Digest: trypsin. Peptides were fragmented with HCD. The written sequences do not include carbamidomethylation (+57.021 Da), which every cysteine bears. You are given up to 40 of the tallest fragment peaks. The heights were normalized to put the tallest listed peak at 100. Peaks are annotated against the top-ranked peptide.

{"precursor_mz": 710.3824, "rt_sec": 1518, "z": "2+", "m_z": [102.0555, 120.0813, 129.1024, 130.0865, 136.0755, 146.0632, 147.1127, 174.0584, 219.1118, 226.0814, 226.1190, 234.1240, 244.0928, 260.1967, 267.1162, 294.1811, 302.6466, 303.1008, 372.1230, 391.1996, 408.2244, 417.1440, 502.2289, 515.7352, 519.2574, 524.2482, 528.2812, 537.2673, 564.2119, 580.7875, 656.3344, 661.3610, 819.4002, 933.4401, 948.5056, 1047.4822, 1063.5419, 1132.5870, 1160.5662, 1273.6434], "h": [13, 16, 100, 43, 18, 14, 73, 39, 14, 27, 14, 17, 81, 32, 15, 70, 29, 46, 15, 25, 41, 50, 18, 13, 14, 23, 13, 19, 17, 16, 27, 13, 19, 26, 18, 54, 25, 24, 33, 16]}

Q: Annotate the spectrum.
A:
102.0555  immonium E
129.1024  y1-H2O
130.0865  y1-NH3
136.0755  immonium Y
147.1127  y1
260.1967  y2
515.7352  b8-NH3++
524.2482  b8++
528.2812  b4
580.7875  b9++
656.3344  b5
819.4002  b6
933.4401  b7
1047.4822  b8
1160.5662  b9
1273.6434  b10

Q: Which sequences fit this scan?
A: RLEEQYNNLLK, 99%

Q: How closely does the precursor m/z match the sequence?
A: Taking 710.3832 as the calculated m/z, the error equals -1.1 ppm.

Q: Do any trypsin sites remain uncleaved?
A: Total missed: 1 (after R1).

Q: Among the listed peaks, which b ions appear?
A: b4, b5, b6, b7, b8, b9 and b10.